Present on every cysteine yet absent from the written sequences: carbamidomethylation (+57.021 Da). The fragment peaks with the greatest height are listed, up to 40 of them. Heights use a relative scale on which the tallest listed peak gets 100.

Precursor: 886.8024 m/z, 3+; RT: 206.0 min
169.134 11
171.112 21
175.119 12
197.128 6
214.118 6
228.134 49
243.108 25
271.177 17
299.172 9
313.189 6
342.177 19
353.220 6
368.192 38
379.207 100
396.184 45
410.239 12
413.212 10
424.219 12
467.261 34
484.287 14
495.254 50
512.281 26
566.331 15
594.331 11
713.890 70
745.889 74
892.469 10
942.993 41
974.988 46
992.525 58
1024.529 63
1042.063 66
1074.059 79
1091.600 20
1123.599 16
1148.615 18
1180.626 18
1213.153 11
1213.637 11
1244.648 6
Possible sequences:
#1 GLGANVIVTEVDPVRAIEAIM(ox)DGFR 0.90
Mods: oxidation on M21; Molecular formula: C116H192N32O37S; Calculated monoisotopic mass: 2657.3847 Da; Matched intensity: 68%; Bonds covered: 8 of 24
Annotated peaks: 175.12 -> y1 | 379.21 -> y3 | 745.89 -> y13 2+ | 1074.06 -> y19 2+ | 1123.60 -> y20 2+ | 1180.63 -> y21 2+ | 1244.65 -> y23 2+ | 171.11 -> b2 | 228.13 -> b3 | 299.17 -> b4 | 413.21 -> b5 | 512.28 -> b6 | 713.89 -> y13-CH4SO 2+ | 1042.06 -> y19-CH4SO 2+ | 1091.60 -> y20-CH4SO 2+ | 1148.62 -> y21-CH4SO 2+ | 396.18 -> b5-NH3 | 495.25 -> b6-NH3 | 271.18 -> a4 | 484.29 -> a6 | 169.13 -> int PV-CO | 197.13 -> int PV | 214.12 -> int NV | 243.11 -> int GAN | 342.18 -> int GANV

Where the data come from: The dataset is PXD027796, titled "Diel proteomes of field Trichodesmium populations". The digest was prepared with trypsin. Data acquired on Q Exactive HF.